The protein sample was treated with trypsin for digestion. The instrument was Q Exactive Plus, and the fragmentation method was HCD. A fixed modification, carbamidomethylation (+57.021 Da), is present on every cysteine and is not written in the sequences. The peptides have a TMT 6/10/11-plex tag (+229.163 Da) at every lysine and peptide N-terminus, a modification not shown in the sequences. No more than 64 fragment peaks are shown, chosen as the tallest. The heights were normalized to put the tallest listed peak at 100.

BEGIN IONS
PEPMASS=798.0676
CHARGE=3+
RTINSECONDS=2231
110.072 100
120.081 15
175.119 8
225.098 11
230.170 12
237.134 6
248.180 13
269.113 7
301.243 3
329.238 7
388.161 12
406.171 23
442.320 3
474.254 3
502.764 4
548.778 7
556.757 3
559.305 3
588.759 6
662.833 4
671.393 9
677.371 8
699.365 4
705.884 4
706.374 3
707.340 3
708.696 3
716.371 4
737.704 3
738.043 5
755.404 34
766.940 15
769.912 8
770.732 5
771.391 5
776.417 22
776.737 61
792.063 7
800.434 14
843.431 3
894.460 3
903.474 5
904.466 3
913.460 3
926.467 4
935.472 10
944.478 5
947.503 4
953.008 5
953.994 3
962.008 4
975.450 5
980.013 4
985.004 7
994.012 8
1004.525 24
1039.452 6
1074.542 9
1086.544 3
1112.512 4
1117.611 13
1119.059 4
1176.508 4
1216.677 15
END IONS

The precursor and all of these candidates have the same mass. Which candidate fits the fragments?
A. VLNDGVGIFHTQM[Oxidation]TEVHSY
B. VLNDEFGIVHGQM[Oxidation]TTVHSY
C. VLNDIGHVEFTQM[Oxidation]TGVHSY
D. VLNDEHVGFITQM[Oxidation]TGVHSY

It's B: VLNDEFGIVHGQM[Oxidation]TTVHSY.

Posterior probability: 0.99
What each peak is: 110.07 (imm. H), 120.08 (imm. F), 225.10 (int(HS)), 230.17 (tag ion), 237.13 (int(VH)), 269.11 (y2), 301.24 (a1), 329.24 (b1), 388.16 (y3-H2O), 406.17 (y3), 442.32 (b2), 556.76 (y10-CH4SO++), 588.76 (y10++), 671.39 (b4), 677.37 (b10++), 705.88 (b11++), 707.34 (y6), 769.91 (b12++), 776.74 (precursor-CH4SO+++), 792.06 (precursor-H2O+++), 800.43 (b5), 843.43 (b13++), 935.47 (b15-H2O++), 944.48 (b15++), 947.50 (b6), 975.45 (y9-CH4SO), 985.00 (b16-H2O++), 994.01 (b16++), 1004.53 (b7), 1039.45 (y9), 1112.51 (y10-CH4SO), 1117.61 (b8), 1176.51 (y10), 1216.68 (b9)